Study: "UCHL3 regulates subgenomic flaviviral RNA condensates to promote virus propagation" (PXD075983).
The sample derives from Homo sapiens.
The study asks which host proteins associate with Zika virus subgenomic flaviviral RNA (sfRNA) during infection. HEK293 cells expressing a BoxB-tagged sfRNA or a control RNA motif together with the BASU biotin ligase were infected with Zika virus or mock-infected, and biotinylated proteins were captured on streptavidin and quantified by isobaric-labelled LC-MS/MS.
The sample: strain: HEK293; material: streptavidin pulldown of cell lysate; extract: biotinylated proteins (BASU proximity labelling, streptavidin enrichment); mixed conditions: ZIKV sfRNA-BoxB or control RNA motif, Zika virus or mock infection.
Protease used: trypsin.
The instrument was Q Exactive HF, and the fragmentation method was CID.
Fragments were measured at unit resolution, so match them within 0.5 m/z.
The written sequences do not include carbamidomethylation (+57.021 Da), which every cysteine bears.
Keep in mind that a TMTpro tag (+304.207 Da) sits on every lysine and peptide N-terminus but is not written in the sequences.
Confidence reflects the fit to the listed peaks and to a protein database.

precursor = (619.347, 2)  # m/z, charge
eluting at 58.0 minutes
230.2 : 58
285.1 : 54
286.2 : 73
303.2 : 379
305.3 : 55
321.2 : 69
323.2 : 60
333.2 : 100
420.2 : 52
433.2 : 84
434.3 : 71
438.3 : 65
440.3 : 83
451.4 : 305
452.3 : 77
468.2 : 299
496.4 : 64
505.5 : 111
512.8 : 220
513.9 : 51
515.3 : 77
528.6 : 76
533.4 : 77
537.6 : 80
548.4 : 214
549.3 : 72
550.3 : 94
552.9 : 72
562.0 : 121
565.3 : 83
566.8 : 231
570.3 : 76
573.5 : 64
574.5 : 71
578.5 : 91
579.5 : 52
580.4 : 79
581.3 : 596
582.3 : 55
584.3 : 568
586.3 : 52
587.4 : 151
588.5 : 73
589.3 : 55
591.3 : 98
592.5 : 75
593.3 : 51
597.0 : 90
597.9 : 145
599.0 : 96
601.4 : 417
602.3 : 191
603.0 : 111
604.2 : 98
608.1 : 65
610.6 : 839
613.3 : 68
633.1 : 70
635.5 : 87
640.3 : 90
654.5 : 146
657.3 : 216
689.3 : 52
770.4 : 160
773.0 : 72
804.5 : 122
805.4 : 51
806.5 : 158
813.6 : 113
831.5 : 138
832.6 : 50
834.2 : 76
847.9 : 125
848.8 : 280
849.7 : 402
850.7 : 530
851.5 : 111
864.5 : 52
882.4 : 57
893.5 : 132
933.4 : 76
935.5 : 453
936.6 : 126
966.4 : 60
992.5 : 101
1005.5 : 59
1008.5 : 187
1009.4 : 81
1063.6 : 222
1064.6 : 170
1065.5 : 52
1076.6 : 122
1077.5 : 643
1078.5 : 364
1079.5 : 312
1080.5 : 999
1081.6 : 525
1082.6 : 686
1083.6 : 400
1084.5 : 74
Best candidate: YLPQEQR
P(correct): 95%
Modified residues: only the fixed ones; Molecular formula: C49[13C]7H89N13[15N]2O16; Monoisotopic mass: 1236.6787 Da; Explained intensity: 24%; Protein match: Wings apart-like protein homolog (WAPL, Q7Z5K2); Location: 971-977; Order not fixed by the main ion series: P3-Q4
Peak annotations:
y2 303.2
y5 657.3
y6 770.4
b1 468.2
b2 581.3
b4 806.5
b5 935.5
b6 1063.6
y2-H2O 285.1
y2-NH3 286.2
y5-NH3 640.3
a1 440.3
p-H2O²⁺ 610.6
b2 13C 582.3
b5 13C 936.6
b6 13C 1064.6